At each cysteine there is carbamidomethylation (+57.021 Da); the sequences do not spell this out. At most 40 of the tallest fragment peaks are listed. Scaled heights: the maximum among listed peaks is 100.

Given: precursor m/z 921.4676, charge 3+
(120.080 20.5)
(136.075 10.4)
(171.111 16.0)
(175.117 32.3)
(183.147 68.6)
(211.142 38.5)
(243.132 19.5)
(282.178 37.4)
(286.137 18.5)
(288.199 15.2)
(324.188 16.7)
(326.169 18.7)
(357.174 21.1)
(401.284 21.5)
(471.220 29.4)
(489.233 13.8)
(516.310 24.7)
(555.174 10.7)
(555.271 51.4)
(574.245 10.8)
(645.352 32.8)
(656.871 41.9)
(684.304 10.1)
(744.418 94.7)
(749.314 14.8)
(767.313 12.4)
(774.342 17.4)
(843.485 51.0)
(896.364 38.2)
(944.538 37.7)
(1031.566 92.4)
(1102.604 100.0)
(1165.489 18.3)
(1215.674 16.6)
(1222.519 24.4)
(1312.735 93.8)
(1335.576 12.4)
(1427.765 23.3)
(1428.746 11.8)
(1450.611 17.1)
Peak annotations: 175.117 [y_1+ +R], 288.199 [y_2+ +I], 401.284 [y_3+ +L], 516.310 [y_4+ +D], 645.352 [y_5+ +E], 744.418 [y_6+ +V], 843.485 [y_7+ +V], 944.538 [y_8+ +T], 1031.566 [y_9+ +S], 1102.604 [y_10+ +A], 1215.674 [y_11+ +I], 1312.735 [y_12+ +P], 656.871 [y_12++], 1427.765 [y_13+ +D], 243.132 [b_2+ +EL], 489.233 [b_4+ +VM(ox)], 896.364 [b_7+ +YDE], 1165.489 [b_10+ +PTA], 1222.519 [b_11+ +G], 324.188 [b_3-H2O+], 471.220 [b_4-H2O+], 749.314 [b_6-H2O+], 171.111 [internal-GL], 183.147 [internal-PI-CO], 211.142 [internal-PI], 282.178 [internal-PIA], 286.137 [internal-GLD], 326.169 [internal-LDP], 357.174 [internal-AGLD], 555.174 [internal-M(ox)YDE], 555.271 [internal-PTAGLD], 136.075 [Y immonium]
Interpretation: ELVM(ox)YDEPTAGLDPIASTVVEDLIR
Estimated probability: 99%
PTMs: oxidation on M4
Monoisotopic mass: 2761.3732 Da
Precursor error: +2.8 ppm
Share of listed intensity explained: 91%
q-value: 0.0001
Precursor neutral mass: 2761.381 Da

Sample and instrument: Sample species: Marchantia polymorpha. Recorded for this sample: run type: fraction series; material: thallus with rhizoids; pooled conditions: Tak-1, Tak-2, Mpfer-1, Mpmri-1; extract: strong cation exchange fractionation; fraction: SCX fraction 7. For digestion, trypsin was used. Fragment spectra were generated by HCD and measured on Q Exactive Plus.